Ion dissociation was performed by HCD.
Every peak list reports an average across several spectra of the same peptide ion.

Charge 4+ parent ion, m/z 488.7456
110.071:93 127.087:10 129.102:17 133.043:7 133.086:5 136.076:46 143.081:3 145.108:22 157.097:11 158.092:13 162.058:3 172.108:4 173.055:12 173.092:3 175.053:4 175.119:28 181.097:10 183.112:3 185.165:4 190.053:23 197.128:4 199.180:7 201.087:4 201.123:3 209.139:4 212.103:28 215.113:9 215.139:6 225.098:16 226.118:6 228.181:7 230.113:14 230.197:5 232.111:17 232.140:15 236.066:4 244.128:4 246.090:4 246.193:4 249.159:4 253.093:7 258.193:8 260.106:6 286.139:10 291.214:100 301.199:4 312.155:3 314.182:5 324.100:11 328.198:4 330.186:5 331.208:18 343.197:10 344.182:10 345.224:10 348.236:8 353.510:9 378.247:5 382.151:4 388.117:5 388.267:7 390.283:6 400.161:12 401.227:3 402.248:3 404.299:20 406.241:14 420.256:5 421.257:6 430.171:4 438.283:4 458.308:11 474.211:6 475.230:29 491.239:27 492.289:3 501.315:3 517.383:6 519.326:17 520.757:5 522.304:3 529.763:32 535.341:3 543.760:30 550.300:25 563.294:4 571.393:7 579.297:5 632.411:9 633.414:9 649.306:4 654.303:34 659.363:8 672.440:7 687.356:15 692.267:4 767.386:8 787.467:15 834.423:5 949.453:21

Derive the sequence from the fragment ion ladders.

The 4+ precursor ion, m/z 488.7456, has neutral mass 1950.953 Da.

The y series is read from the C-terminus and starts from water plus a proton (19.018):
y1 175.119: +156.101 = R
y2 232.140: +57.021 = G
y3 331.208: +99.068 = V
y? 491.239: +160.031 = a mass that would fit C + G
y? 654.303: +163.064 = Y
y? 767.386: +113.083 = L/I
Difference between MH+ and the last y ion: 1184.57 = a gap, left open

b series, read from the N-terminus, starting from a proton (1.007):
b1 258.193: +257.186 = L/I with the terminal +144.10
b2 421.257: +163.064 = Y
b3 550.300: +129.043 = E
b4 687.356: +137.056 = H
b5 834.423: +147.067 = F
b6 949.453: +115.030 = D

Across the two ladders, b 949.453 to the complement of y 767.386: 236.13 = a mass that would fit H + V

From these steps alone: (itraq4)-LYEHFD<gap 236.13>LY<gap 160.031>VGR. L = Leu or Ile.

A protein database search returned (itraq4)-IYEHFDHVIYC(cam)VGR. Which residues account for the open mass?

- HV: calculated 236.127, observed 236.13
- C(cam): calculated 160.031, observed 160.031
Peptide mass: 1950.953 Da (calculated).

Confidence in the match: near certain
Fragment ions:
* 110.071 = imm(H)
* 136.076 = imm(Y)
* 654.303 = y5+
* 543.760 = b7++
* 475.230 = b6++
* 175.119 = y1+
* 491.239 = y4+
* 550.300 = b3+
* 145.108 = tag ion
* 949.453 = b6+
* 331.208 = y3+
* 232.140 = y2+
* 687.356 = b4+
* 158.092 = y1-NH3+
* 400.161 = int. HFD
* 344.182 = b4++
* 215.113 = y2-NH3+
* 258.193 = b1+
* 767.386 = y6+
* 659.363 = a4+
* 133.043 = imm(C(cam))
* 421.257 = b2+
* 474.211 = y4-NH3+
* 314.182 = y3-NH3+
* 230.197 = a1+
* 834.423 = b5+
* 430.171 = int. YEH
* 522.304 = a3+